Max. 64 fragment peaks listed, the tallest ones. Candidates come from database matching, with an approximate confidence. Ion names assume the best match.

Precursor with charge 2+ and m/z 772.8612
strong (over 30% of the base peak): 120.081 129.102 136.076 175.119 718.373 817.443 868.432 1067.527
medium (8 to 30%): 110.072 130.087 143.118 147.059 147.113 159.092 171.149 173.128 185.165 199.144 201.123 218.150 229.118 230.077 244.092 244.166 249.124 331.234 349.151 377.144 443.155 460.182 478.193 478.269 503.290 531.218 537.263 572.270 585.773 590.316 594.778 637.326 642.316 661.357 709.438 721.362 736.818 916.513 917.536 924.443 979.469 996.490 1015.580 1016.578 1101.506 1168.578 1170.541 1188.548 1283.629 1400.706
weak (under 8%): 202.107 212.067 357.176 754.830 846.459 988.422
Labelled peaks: y1+ +R at 175.119; y6+ at 721.362; y7+ +F at 868.432; y8+ +Q at 996.490; y9+ +A at 1067.527; y10+ +T at 1168.578; b2+ +(fo)-SN at 230.077; b3+ +F at 377.144; b4+ +T at 478.193; y8-NH3+ at 979.469; b2-H2O+ at 212.067; b4-H2O+ at 460.182; b5-H2O+ at 531.218; a3+ at 349.151; imm F at 120.081
Candidate sequences:
#1 (fo)-SNFTAQFNEGFVR (probable, 85%)
#2 none of these (outside chance, 15%)
Calculated monoisotopic mass: 1543.7056 Da
Precursor error: +1.5 ppm
Explained intensity: 34%
Backbone bonds with an ion: 7 of 12
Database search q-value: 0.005
Protein: 60S ribosomal protein L7a (Esi_0043_0040, D8LN40)
Location: 212-224
Taxon: Ectocarpus siliculosus
Neutral mass: 1543.708 Da
Stretches of unproven order: S1-N2, N8-V12

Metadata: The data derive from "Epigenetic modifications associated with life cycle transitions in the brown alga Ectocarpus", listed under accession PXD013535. Species: Ectocarpus siliculosus. Conditions of this sample: strain: Ec32; material: histones from isolated nuclei; extract: acid-extracted histones, SDS-PAGE gel band, protease digest. Digestion was done with trypsin. The instrument in this experiment was Q Exactive HF-X; ions were fragmented by HCD.